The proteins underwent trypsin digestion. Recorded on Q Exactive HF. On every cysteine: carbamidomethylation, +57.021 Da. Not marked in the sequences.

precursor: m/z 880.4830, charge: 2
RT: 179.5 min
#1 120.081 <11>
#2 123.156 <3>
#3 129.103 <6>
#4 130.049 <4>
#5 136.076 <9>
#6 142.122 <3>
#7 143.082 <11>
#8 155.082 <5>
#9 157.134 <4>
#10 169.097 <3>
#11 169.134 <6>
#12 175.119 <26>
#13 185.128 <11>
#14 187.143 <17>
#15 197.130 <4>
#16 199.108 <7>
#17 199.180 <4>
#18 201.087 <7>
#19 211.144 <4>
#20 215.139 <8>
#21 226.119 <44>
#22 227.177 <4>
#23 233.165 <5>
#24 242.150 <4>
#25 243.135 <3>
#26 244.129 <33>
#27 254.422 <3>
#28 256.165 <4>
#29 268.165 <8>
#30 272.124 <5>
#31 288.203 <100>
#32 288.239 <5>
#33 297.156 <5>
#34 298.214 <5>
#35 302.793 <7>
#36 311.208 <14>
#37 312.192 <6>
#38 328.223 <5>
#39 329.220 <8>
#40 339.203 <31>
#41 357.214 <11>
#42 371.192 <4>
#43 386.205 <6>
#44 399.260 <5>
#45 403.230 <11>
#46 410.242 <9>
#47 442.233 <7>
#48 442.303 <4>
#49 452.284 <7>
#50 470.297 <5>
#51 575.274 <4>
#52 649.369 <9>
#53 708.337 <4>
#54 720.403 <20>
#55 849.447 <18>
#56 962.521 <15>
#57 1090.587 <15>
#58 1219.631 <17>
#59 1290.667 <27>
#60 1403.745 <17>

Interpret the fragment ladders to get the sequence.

The precursor appears at m/z 880.4830 with charge 2+; its neutral mass is 1758.951 Da.

Start at 19.018 (water plus a proton) and follow the y series from the C-terminus:
y1 175.119: +156.101 = R
y2 288.203: +113.084 = L/I
y3 403.230: +115.027 = D
y5 649.369: +246.139 = possibly F + V (order not shown)
y6 720.403: +71.034 = A
y7 849.447: +129.044 = E
y8 962.521: +113.074 = L/I
y9 1090.587: +128.066 = Q
y10 1219.631: +129.044 = E
y11 1290.667: +71.036 = A
y12 1403.745: +113.078 = L/I
Delta (MH+ - last y): 356.21 = a gap, left open

The b-ion series, read from the N-terminus, with a start of 1.007 (one proton):
b2 143.082: +142.075 = a gap consistent with A + A
b3 244.129: +101.047 = T
b4 357.214: +113.085 = L/I
b5 470.297: +113.083 = L/I

Putting the steps together: <142.075>TLLAEQLEA<246.139>DLR. This is not a full sequence. L = Leu or Ile.

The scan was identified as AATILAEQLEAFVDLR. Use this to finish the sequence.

AA weighs 142.074, for the gap of 142.075.
FV weighs 246.137, for the gap of 246.139.
Total: 1758.952 Da calculated, 1758.951 Da from the precursor.

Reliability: 99%
Interpreted peaks:
120.081,imm(F)
143.082,b2
157.134,internal LA-CO
175.119,y1
185.128,internal LA
187.143,internal TI-CO
197.130,internal TI-H2O
199.180,internal IL-CO
201.087,internal AE
215.139,internal TI
226.119,b3-H2O
227.177,internal IL
242.150,internal QL
243.135,internal LE
244.129,b3
288.203,y2
298.214,internal ILA
328.223,internal TIL
329.220,a4
339.203,b4-H2O
357.214,b4
371.192,internal EQL
386.205,y3-NH3
399.260,internal ATIL
403.230,y3
442.233,internal LAEQ
442.303,a5
452.284,b5-H2O
470.297,b5
649.369,y5
720.403,y6
849.447,y7
962.521,y8
1090.587,y9
1219.631,y10
1290.667,y11
1403.745,y12